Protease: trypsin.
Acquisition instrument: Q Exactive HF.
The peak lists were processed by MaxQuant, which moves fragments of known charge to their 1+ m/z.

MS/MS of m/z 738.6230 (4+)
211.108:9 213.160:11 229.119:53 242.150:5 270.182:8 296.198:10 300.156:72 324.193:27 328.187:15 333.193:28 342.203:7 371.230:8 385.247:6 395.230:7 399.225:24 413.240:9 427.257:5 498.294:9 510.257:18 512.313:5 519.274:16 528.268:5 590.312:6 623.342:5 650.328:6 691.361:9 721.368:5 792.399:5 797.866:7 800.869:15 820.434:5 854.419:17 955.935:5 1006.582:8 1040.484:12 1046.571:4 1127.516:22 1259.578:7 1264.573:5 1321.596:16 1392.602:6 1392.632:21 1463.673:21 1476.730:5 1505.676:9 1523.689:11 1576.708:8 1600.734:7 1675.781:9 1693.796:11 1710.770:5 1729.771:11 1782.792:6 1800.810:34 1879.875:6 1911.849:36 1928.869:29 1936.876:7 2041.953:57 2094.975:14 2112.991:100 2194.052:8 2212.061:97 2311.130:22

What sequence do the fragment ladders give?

In neutral form, the 4+ precursor at m/z 738.6230 has a mass of 2950.463 Da.

Start at 19.018 (water plus a proton) and follow the y series from the C-terminus:
y2 333.193: +314.175 = possibly K + W
y3 519.274: +186.081 = W
y4 590.312: +71.038 = A
y5 691.361: +101.049 = T
y6 854.419: +163.058 = Y
y ion 1040.484: +186.065 = possibly W, or A + D, or E + G
y ion 1127.516: +87.032 = S
y ion 1264.573: +137.057 = H
y ion 1321.596: +57.023 = G
y ion 1392.632: +71.036 = A
y ion 1463.673: +71.041 = A
y ion 1600.734: +137.061 = H
y ion 1729.771: +129.037 = E
y ion 1800.810: +71.039 = A
y ion 1928.869: +128.059 = Q
y ion 2041.953: +113.084 = L/I
y ion 2112.991: +71.038 = A
y ion 2212.061: +99.070 = V
y ion 2311.130: +99.069 = V
From the last y ion up to MH+: 640.34 = a gap, not read here

b series, read from the N-terminus, starting from a proton (1.007):
b2 229.119: +228.112 = possibly D + L/I, or E + V, or M + P
b3 342.203: +113.084 = L/I
b4 413.240: +71.037 = A
b5 528.268: +115.028 = D

The complement of y 2311.130 lies 113.08 from b 528.268: L/I

Sequence with mass gaps: <gap 228.112>LADLVVALQAEHAAGHS<gap 186.065>YTAW<gap 314.175>. L stands for leucine or isoleucine, which have the same mass.

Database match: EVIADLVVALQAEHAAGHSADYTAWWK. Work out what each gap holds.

- EV: calculated 228.111, observed 228.112
- AD: calculated 186.064, observed 186.065
- WK: calculated 314.174, observed 314.175
The peptide's calculated mass is 2950.461 Da.

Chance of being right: 0.99
Fragment annotation: b2-H2O at 211.108 | internal VI at 213.160 | b2 at 229.119 | internal LQ at 242.150 | internal VVA at 270.182 | internal IAD at 300.156 | b3-H2O at 324.193 | internal DLV at 328.187 | y2 at 333.193 | b3 at 342.203 | a4 at 385.247 | b4-H2O at 395.230 | internal VIAD at 399.225 | b4 at 413.240 | internal DLVV at 427.257 | b5-H2O at 510.257 | y3 at 519.274 | b5 at 528.268 | y4 at 590.312 | b6-H2O at 623.342 | y5 at 691.361 | y14^2 at 800.869 | y6 at 854.419 | y17-H2O^2 at 955.935 | y8 at 1040.484 | y9 at 1127.516 | y10 at 1264.573 | y11 at 1321.596 | y12 at 1392.632 | y13 at 1463.673 | y14 at 1600.734 | y15 at 1729.771 | y16-H2O at 1782.792 | y16 at 1800.810 | y17-NH3 at 1911.849 | y17 at 1928.869 | y18 at 2041.953 | y19-H2O at 2094.975 | y19 at 2112.991 | y20-H2O at 2194.052 | y20 at 2212.061 | y21 at 2311.130